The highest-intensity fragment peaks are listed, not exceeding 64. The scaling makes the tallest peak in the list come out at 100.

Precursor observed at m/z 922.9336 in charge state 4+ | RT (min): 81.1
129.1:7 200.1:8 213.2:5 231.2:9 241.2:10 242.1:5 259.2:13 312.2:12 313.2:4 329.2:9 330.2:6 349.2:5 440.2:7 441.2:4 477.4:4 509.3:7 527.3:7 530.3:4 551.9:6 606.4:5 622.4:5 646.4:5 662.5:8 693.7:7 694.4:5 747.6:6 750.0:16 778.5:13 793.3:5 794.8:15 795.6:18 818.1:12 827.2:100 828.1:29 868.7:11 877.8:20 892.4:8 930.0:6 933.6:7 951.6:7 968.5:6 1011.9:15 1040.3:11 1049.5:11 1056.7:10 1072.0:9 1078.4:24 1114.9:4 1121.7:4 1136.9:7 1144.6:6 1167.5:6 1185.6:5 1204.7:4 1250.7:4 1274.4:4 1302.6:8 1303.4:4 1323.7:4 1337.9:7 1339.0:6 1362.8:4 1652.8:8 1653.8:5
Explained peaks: 349.2 y(3) +TTK | 477.4 y(4) +K | 606.4 y(5) +E | 1056.7 y(9) | 1185.6 y(10) +E | 750.0 y(13)(2+) +PSE | 778.5 y(14)(2+) +G | 1652.8 y(15) +P | 827.2 y(15)(2+) | 877.8 y(16)(2+) +T | 1302.6 y(23)(2+) | 1337.9 y(24)(2+) +A | 892.4 y(24)(3+) | 930.0 y(25)(3+) +L | 259.2 b(2) +EE | 129.1 y(1)-H2O | 951.6 y(8)-H2O | 241.2 b(2)-H2O | 312.2 b(3)-H2O | 440.2 b(4)-H2O | 527.3 b(5)-H2O | 231.2 a(2) or y(2)-NH3 | 794.8 y(21)-H2O(3+) or y(21)-NH3(3+) | 868.7 y(23)(3+) or y(16)-H2O(2+) | 1072.0 y(19)(2+) or y(29)-H2O(3+) | 1653.8 y(15) 13C
Top hit: EEAQSLEDLAGFKELFQTPGPSEESM[Oxidation]TDEKTTK
Est. probability: 0.99
Alternatives: none in contention
Calculated monoisotopic mass: 3687.6985 Da | Bonds covered: 13 of 32 | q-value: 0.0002 | Protein's organism: Homo sapiens

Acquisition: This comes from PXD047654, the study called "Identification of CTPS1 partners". The sample derives from Homo sapiens. The study asks which proteins associate with the CTP synthetase CTPS1. GFP-tagged CTPS1 or GFP alone was stably expressed in CTPS1-knockout HEK293T cells and pulled down with anti-GFP beads for interactor identification by LC-MS/MS, with four independent samples per bait. Sample conditions: strain: HEK293T; material: cells; extract: GFP-Trap immunoprecipitate, on-bead tryptic digest. Enzyme used for proteolysis: trypsin. The peptide ions were fragmented by HCD; the mass spectrometer was Orbitrap Fusion. Fragment m/z values are accurate only to about 0.5.